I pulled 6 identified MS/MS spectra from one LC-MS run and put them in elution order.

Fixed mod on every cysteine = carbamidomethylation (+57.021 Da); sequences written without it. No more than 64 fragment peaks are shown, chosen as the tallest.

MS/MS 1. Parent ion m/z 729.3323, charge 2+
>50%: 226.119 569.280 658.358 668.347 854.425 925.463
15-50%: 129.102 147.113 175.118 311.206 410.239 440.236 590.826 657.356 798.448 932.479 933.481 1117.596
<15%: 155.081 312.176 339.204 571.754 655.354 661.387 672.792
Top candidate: LSDGCAWVEQHR
Reliability: 0.99
Close rivals: nothing close
Fragment matches: 175.118 y1, 312.176 y2, 440.236 y3, 569.280 y4, 571.754 y9^2, 668.347 y5, 672.792 y11^2, 854.425 y6, 925.463 y7

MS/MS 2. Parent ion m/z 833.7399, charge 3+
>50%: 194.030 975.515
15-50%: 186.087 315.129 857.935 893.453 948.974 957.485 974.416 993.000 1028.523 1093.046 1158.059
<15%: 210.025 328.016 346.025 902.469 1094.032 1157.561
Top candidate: NAEEAAQAAQAADEKVDTGQQVVR
Reliability: 0.90
Close rivals: nothing close
Fragment matches: 186.087 b2, 315.129 b3, 857.935 y16^2, 893.453 y17^2, 902.469 y8, 948.974 y18-NH3^2, 957.485 y18^2, 993.000 y19^2, 1028.523 y20^2, 1093.046 y21^2, 1157.561 y22^2, 1158.059 y22^2 M+1

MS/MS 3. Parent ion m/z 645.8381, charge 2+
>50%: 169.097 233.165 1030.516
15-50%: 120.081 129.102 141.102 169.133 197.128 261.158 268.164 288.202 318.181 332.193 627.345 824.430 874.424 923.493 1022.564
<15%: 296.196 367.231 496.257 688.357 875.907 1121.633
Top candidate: FIGVGEGIDDLR
Reliability: 0.90
Close rivals: nothing close
Fragment matches: 120.081 immonium F, 233.165 a2, 261.158 b2, 288.202 y2, 318.181 b3, 688.357 y6, 874.424 y8, 1030.516 y10
Apparently also in the isolation window: APVVVSQIWYK/2 at m/z 645.37, with 169.097 b2, 268.164 b3, 367.231 b4, 496.257 y3, 824.430 y6, 923.493 y7, 1022.564 y8, 1121.633 y9

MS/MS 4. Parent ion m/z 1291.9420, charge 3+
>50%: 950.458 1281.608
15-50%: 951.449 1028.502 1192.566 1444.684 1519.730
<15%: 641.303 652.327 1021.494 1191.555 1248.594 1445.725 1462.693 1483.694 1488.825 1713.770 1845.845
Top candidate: FLHVSTDEVYGTLGPNDPAFTETTPYAPNSPYSASK
Reliability: 0.90
Close rivals: nothing close
Fragment matches: 641.303 y12^2, 652.327 y6, 950.458 y9, 1021.494 y10, 1028.502 b9, 1191.555 b10, 1248.594 b11, 1281.608 y12, 1444.684 b13-H2O, 1462.693 b13, 1483.694 y14, 1519.730 b14, 1713.770 y16, 1845.845 b17

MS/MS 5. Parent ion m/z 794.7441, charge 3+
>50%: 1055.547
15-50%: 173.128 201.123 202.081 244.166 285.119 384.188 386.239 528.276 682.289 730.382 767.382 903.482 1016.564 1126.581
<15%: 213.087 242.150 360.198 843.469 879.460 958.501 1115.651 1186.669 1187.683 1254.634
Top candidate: SLSEADVEALLQAPDLGEAIGQR
Reliability: 0.90
Close rivals: nothing close
Fragment matches: 173.128 a2, 201.123 b2, 213.087 int PD, 242.150 int LQ, 360.198 y3, 528.276 y10^2, 730.382 y7, 843.469 y8, 958.501 y9, 1055.547 y10, 1126.581 y11, 1254.634 y12

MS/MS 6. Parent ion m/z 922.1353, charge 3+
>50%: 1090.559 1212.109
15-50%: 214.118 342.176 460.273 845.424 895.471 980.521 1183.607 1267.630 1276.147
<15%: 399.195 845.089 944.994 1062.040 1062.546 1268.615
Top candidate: NVQGWGYAVFGEVIEGREVVDAIEK
Reliability: 0.90
Close rivals: nothing close
Fragment matches: 214.118 b2, 342.176 b3, 399.195 b4, 460.273 y4, 895.471 y16^2, 944.994 y17^2, 980.521 y18^2, 1062.040 y19^2, 1062.546 y19^2 M+1, 1090.559 y20^2, 1183.607 y21^2, 1212.109 y22^2, 1267.630 y23-NH3^2, 1276.147 y23^2

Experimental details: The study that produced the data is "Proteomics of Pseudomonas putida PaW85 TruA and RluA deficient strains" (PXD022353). The sample is from Pseudomonas putida KT2440. Enzymatic digestion was performed using trypsin. The mass spectrometer used for acquisition was LTQ Orbitrap XL.